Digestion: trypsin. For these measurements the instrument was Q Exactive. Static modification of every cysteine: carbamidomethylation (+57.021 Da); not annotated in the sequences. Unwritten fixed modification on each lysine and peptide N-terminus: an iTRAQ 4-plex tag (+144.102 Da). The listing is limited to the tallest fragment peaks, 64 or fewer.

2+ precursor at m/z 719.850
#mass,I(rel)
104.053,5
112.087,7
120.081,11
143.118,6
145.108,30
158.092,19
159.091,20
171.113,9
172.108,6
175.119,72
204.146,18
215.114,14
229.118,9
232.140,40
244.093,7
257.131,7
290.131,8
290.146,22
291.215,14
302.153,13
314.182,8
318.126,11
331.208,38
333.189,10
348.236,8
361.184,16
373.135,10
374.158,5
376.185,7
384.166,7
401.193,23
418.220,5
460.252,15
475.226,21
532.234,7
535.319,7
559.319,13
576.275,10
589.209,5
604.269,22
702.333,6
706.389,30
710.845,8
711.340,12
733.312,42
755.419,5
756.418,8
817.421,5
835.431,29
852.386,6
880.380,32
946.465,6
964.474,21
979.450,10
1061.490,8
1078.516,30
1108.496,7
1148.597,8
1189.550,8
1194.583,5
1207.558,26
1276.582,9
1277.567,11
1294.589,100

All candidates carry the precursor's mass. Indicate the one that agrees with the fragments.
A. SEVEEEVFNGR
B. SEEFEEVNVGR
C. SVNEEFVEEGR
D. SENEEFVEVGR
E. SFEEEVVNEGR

It is D, SENEEFVEVGR. Ion types: b and y; matched: 8 for A, 7 for B, 7 for C, 18 for D and 7 for E.

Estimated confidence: 99%
Fragment matches: 112.087 immonium R-NH3, 120.081 immonium F, 145.108 tag ion, 158.092 y1-NH3, 175.119 y1, 204.146 a1, 215.114 y2-NH3, 229.118 int. VE, 232.140 b1, 244.093 int. EN, 314.182 y3-NH3, 331.208 y3, 333.189 a2, 361.184 b2, 373.135 int. ENE, 376.185 int. EFV, 418.220 y7++, 460.252 y4, 475.226 b3, 559.319 y5, 576.275 a4, 604.269 b4, 706.389 y6, 710.845 p-H2O++, 711.340 p-NH3++, 733.312 b5, 817.421 y7-H2O, 835.431 y7, 852.386 a6, 880.380 b6, 946.465 y8-H2O, 964.474 y8, 979.450 b7, 1061.490 y9-NH3, 1078.516 y9, 1108.496 b8, 1189.550 b9-H2O, 1207.558 b9